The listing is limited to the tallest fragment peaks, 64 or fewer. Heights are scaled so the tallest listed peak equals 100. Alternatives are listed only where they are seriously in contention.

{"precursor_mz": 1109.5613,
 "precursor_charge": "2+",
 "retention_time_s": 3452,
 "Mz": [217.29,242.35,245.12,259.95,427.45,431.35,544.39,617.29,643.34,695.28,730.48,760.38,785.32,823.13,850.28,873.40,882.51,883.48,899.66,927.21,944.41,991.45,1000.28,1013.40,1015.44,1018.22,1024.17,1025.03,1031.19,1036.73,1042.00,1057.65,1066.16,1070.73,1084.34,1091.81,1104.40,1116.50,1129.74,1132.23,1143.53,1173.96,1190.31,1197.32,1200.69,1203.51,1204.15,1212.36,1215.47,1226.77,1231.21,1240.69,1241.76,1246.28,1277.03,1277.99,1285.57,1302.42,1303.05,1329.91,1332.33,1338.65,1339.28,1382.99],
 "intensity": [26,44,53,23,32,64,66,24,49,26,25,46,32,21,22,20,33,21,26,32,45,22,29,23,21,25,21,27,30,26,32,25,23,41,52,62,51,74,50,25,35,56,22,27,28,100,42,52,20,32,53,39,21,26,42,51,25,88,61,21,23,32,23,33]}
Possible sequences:
* DGSIPFWIVSGDAIASGEQLR (confidence 90%)
Mods: none; Chemical formula: C99H152N26O32; Cleavages seen: 8 of 20; Protein: ERGIC-53-like protein (ile-1, G5EDE8); Residues: 43-63; Protein's organism: Caenorhabditis elegans
Peak labels: y7 (760.38) | y8 (873.40) | y9 (944.41) | y11 (1116.50) | y12 (1203.51) | y13 (1302.42) | b3 (259.95) | b6 (617.29) | b9 (1015.44) | y13-17 (1285.57) | b7-18 (785.32)

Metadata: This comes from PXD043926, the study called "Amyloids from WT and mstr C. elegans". Source organism: Caenorhabditis elegans. Young adult worms homogenized in NP-40 lysis buffer, Benzonase-treated; insoluble pellet washed, amyloids recovered in water washes and salted out with 200 mM NaCl; trypsin and chymotrypsin digestion; Orbitrap Fusion Lumos LC-MS/MS. Experimental condition: strain: N2; genotype: wild type; material: whole worms; time: young adult; extract: amyloid enrichment (water-recovered, NaCl-precipitated insoluble fraction). Digest: trypsin. Recorded with HCD fragmentation (instrument: Orbitrap Fusion Lumos). Expect fragment mass errors of up to 0.5 m/z.